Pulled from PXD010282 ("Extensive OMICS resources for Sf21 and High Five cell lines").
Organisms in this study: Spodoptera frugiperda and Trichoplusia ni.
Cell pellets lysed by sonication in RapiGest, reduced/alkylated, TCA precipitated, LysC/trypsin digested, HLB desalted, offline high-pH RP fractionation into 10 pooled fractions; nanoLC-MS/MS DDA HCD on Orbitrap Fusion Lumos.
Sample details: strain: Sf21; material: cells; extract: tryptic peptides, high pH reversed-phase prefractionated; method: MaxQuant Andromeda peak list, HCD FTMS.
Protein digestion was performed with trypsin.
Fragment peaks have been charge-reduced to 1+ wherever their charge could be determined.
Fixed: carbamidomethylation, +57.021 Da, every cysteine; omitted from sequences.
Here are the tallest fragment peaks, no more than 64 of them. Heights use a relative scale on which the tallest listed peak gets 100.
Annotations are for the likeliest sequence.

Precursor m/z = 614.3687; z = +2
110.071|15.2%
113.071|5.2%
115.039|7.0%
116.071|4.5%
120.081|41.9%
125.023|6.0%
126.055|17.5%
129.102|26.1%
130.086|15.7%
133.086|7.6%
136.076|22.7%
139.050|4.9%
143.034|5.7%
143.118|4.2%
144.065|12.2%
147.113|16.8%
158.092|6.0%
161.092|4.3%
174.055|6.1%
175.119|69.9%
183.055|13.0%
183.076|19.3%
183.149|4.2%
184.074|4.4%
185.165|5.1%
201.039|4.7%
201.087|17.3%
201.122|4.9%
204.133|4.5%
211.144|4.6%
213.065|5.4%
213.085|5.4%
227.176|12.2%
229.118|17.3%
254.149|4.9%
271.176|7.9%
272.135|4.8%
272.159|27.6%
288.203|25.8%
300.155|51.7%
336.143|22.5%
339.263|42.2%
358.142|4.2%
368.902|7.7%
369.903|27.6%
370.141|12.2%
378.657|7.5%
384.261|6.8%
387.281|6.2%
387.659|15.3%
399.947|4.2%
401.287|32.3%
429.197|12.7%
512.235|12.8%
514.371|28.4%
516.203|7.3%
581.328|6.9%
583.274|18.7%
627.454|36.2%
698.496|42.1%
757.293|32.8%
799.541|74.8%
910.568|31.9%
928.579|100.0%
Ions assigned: y(8) at 928.579; y(7) at 799.541; y(1) at 175.119; b(3) at 300.155; y(6) at 698.496; y(5) at 627.454; y(3) at 401.287; y(8)-H2O at 910.568; y(4) at 514.371; a(3) at 272.159; y(2) at 288.203; b(2)-H2O at 183.076; b(6)-H2O at 583.274; b(2) at 201.087; VE internal at 229.118; b(5)-H2O at 512.235; b(4) at 429.197; IL internal at 227.176; y(2)-NH3 at 271.176; y(3)-NH3 at 384.261; y(1)-NH3 at 158.092; VE-CO internal at 201.122
Best candidate: [Formyl]-TAVETAILLLR
Est. probability: 90%
Alternatives: none close
Mods: formylation on the N-terminus | Molecular formula: C55H98N14O17 | Theoretical neutral mass: 1226.7234 Da | Precursor mass error: -0.5 ppm | Matched intensity: 58% | Neutral mass: 1226.723 Da